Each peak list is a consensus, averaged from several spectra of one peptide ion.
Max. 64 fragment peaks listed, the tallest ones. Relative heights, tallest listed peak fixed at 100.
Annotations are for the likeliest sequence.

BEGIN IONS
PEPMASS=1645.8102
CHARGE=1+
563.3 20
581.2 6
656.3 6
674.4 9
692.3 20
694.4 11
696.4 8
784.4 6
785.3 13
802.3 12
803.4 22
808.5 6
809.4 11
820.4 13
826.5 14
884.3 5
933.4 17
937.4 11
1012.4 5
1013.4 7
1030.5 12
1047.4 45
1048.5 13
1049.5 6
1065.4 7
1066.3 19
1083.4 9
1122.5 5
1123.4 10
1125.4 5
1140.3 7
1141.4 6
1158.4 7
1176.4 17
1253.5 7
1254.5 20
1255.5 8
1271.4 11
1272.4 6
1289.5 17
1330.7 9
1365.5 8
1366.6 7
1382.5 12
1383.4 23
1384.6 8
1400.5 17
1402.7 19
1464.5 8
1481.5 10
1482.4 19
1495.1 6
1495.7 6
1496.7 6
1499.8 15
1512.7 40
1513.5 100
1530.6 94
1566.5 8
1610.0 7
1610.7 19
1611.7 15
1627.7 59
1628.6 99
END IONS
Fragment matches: y_5 at 563.3, y_6 +E at 692.3, y_7 +Q at 820.4, y_8 +L at 933.4, y_9 +N at 1047.4, y_10 +E at 1176.4, y_11 +L at 1289.5, y_12 +L at 1402.7, y_13 +Q at 1530.6, b_7 at 826.5, b_9 +QE at 1083.4, b_11 +GM at 1271.4, b_12 +E at 1400.5, b_13 +V at 1499.8, y_7-H2O at 802.3, y_13-H2O at 1512.7, b_9-H2O at 1065.4, b_10-H2O at 1122.5, b_11-H2O at 1253.5, b_12-H2O at 1382.5, b_13-H2O at 1481.5, parent-H2O at 1627.7, parent-NH3 at 1628.6, y_9 isotope at 1048.5, b_11 isotope at 1272.4
Putative peptide: DQLLENLQEGMEVK - confident
Chemical formula: C69H116N18O26S
Intensity explained: 56%
Bonds covered: 12 of 13
Order not shown by the fragments: G10-M11

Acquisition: The sample was prepared from Escherichia coli. Fragmentation used: CID. Expect fragment mass errors of up to 0.5 m/z.